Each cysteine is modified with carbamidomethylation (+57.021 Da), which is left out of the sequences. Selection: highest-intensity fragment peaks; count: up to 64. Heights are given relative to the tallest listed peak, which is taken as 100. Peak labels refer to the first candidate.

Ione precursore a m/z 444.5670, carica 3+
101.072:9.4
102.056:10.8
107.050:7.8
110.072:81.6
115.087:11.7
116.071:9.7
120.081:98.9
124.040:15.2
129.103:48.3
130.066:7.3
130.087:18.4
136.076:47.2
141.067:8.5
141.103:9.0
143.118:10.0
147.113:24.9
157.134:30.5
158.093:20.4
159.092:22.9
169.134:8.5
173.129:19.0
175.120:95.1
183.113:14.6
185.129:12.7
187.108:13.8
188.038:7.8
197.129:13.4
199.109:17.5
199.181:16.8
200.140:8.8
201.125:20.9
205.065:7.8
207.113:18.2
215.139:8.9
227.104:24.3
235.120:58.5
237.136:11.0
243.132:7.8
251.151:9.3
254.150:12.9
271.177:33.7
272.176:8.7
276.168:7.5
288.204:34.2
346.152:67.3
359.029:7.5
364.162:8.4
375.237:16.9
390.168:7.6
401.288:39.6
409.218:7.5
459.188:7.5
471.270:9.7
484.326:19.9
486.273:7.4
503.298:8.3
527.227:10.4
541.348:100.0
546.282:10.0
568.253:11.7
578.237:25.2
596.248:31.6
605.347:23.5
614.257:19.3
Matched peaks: 175.120 is y1 +R, 288.204 is y2 +L, 401.288 is y3 +L, 605.347 is y5 +GM[Oxidation], 235.120 is b2 +HP, 364.162 is b3 +E, 527.227 is b4 +Y, 614.257 is b5 +S, 158.093 is y1-NH3, 271.177 is y2-NH3, 484.326 is y4-CH4SO, 541.348 is y5-CH4SO, 346.152 is b3-H2O, 596.248 is b5-H2O, 173.129 is internal SI-CO, 183.113 is internal SI-H2O, 199.109 is internal PE-CO, 201.125 is internal SI, 205.065 is internal GM[Oxidation], 227.104 is internal PE, 390.168 is internal PEY, 102.056 is imm E, 110.072 is imm H, 136.076 is imm Y
Assignment: HPEYSIGM[Oxidation]LLR
Certainty: 99%
Next best: none in contention
Theoretical neutral mass: 1330.6704 Da; Precursor mass error: +6.6 ppm; Intensity explained: 57%; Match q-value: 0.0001; Protein match: Albumin (ALB, Q6WDN9); Position in protein: 362-372

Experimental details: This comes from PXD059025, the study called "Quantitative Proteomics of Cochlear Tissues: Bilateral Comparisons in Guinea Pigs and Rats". Species in the dataset: Rattus norvegicus and Cavia porcellus. Protein digestion was performed with trypsin. Peptides were fragmented with HCD and the spectra were recorded on Q Exactive.